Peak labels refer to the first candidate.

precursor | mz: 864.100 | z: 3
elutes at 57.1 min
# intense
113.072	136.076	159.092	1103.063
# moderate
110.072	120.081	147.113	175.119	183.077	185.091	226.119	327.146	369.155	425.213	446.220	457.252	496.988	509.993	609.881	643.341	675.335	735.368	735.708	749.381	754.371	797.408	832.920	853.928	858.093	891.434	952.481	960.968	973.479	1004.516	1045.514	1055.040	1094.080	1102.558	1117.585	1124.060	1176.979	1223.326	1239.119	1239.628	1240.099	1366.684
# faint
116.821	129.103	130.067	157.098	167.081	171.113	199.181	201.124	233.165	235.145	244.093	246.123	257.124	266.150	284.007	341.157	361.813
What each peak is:
mz,ion
175.119,y(1) +R
425.213,y(3) +SY
754.371,y(6) +TLD
891.434,y(7) +H
446.220,y(7)++
1004.516,y(8) +L
1366.684,y(11) +QSF
832.920,y(14)++ +GLQ
960.968,y(16)++ +QQ
1102.558,y(19)++ +PSV
1239.119,y(21)++ +SW
675.335,y(11)-NH3++
952.481,y(16)-NH3++
1045.514,y(18)-NH3++
183.077,b(2)-H2O
369.155,b(3)-H2O
858.093,precursor-H2O+++
157.098,internal-PS-CO
167.081,internal-PS-H2O
171.113,internal-GL
185.091,internal-PS
257.124,internal-QQ
110.072,imm H
120.081,imm F
136.076,imm Y
159.092,imm W
1103.063,y(19)++ isotope
1239.628,y(21)++ isotope
Top hit: (ac)-ASWPSVQQGLQQSFLHTLDSYR
Confidence in the match: 0.90
Could also be: none in contention
Mods: acetylation on the N-terminus | Calculated monoisotopic mass: 2589.2612 Da | Share of listed intensity explained: 58% | Bonds covered: 10 of 21 | Protein match: DNA damage-binding protein 2 (DDB2, Q92466) | Species: Homo sapiens | Measured neutral mass: 2589.278 Da | Order not fixed by the main ion series: S2-W3, P4-V6, G9-Q11, Q12-F14, T17-D19, S20-Y21

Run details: The sample comes from Homo sapiens. The digest was prepared with trypsin. The peptide ions were fragmented by HCD.